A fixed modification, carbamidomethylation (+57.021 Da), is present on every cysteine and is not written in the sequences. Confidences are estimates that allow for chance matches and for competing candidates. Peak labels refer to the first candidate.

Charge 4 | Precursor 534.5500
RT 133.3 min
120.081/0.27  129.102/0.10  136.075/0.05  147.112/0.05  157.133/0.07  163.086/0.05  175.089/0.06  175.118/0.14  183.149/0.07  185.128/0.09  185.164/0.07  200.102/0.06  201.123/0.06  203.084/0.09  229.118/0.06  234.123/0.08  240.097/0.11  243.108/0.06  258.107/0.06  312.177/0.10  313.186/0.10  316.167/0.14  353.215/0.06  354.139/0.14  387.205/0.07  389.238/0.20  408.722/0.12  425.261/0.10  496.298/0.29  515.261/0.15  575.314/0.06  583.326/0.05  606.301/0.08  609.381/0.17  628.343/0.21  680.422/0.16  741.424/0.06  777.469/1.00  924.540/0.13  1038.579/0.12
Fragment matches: 120.081 Imm-F; 157.133 internal AL-CO; 175.089 a2; 175.118 y1; 185.128 internal AL; 200.102 internal AQ; 201.123 internal VE-CO; 203.084 b2; 229.118 internal VE; 240.097 internal EQ-H2O; 243.108 internal QN; 258.107 internal EQ; 312.177 y2; 313.186 internal LAQ; 316.167 b3; 353.215 internal PAIA; 387.205 b4; 389.238 y7 2+; 425.261 y3; 496.298 y4; 515.261 b5; 575.314 y10-NH3 2+; 609.381 y5; 628.343 b6; 680.422 y6; 741.424 b7; 777.469 y7; 924.540 y8; 1038.579 y9
Putative peptide: MALAQLLVEQNFPAIAIHR 0.99
Molecular formula: C97H159N27O25S; Precursor error: -0.6 ppm; Share of listed intensity explained: 83%; Bonds covered: 15 of 18; Species: Homo sapiens; Observed mass: 2134.171 Da

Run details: The sample material stems from Homo sapiens. Recorded for this sample: run type: fraction series; strain: HEK293; material: cells; dose: 1 mg peptide; fraction: 04. Ion dissociation was performed by HCD.